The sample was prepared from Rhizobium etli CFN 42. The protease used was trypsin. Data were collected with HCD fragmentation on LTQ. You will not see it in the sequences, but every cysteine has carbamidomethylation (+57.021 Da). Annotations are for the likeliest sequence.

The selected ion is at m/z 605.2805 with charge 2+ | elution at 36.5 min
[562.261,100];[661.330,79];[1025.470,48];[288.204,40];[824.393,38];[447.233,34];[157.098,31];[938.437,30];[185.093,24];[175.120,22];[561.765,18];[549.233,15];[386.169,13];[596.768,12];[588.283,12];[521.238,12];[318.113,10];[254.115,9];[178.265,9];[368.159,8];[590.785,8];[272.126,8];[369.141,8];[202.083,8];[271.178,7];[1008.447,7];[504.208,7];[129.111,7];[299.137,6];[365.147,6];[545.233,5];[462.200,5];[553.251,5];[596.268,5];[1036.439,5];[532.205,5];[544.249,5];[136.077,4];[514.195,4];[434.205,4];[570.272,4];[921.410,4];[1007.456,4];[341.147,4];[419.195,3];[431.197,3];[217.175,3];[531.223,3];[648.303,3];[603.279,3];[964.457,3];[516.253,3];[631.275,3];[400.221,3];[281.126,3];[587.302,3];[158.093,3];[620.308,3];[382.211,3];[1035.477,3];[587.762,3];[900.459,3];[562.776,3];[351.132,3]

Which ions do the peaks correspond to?
Y immonium 136.077 | a2 157.098 | y1-NH3 158.093 | y1 175.120 | b2 185.093 | internal SN 202.083 | b3-H2O 254.115 | b3 272.126 | internal PSN-H2O 281.126 | internal PSN 299.137 | internal SNY 365.147 | b4-H2O 368.159 | b4-NH3 369.141 | b4 386.169 | y4 447.233 | internal PSNY 462.200 | a5 521.238 | b5-H2O 531.223 | b5-NH3 532.205 | y5-H2O 544.249 | y5-NH3 545.233 | b5 549.233 | y10-NH3^2 553.251 | y10^2 561.765 | y5 562.261 | precursor-NH3^2 596.768 | a6 620.308 | b6-NH3 631.275 | b6 648.303 | y6 661.330 | y7 824.393 | y8-NH3 921.410 | y8 938.437 | y9-H2O 1007.456 | y9-NH3 1008.447 | y9 1025.470

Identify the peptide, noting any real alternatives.
SPSNYVN(+0.98)GNTR (very high)

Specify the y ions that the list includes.
y1, y4, y5, y6, y7, y8, y9 and y10.

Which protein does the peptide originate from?
Gluconolactonase protein (RHE_CH03704, Q2K3X7), residues 70 to 80.

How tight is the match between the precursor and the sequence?
The m/z calculates to 605.2784, so the error is +3.5 ppm.